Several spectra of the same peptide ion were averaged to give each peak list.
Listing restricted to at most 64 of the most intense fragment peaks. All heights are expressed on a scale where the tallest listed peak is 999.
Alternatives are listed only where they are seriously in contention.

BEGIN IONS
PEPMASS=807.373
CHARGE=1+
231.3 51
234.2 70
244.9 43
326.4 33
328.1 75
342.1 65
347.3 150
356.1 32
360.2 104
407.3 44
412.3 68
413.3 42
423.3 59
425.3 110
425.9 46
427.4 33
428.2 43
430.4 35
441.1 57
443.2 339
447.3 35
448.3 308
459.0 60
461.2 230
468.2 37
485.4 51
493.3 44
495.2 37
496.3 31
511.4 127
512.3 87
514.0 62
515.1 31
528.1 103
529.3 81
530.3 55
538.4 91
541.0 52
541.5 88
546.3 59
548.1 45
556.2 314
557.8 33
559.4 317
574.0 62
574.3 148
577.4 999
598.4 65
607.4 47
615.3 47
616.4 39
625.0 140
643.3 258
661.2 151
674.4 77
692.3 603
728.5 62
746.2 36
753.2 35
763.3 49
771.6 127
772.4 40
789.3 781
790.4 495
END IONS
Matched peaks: y3+ +LSK 347.3 | y4+ +T 448.3 | y5+ +E 577.4 | y6+ +D 692.3 | b3+ +DDE 360.2 | b4+ +T 461.2 | b5+ +L 574.3 | b6+ +S 661.2 | y5-H2O+ 559.4 | b4-H2O+ 443.2 | b5-H2O+ 556.2 | b6-H2O+ 643.3 | prec-H2O+ 789.3
Top candidate: DDETLSK (0.99)
PTMs: none; Chemical formula: C32H54N8O16; Calculated monoisotopic mass: 806.3658 Da; Intensity explained: 58%; From protein: Phosphoglycerate kinase (pgk, P0A799); Taxon: Escherichia coli; Residues the ladder does not order: none

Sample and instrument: Taxonomy: Escherichia coli. Fragmentation was done with CID. MS2 resolution: low (0.5 m/z tolerance).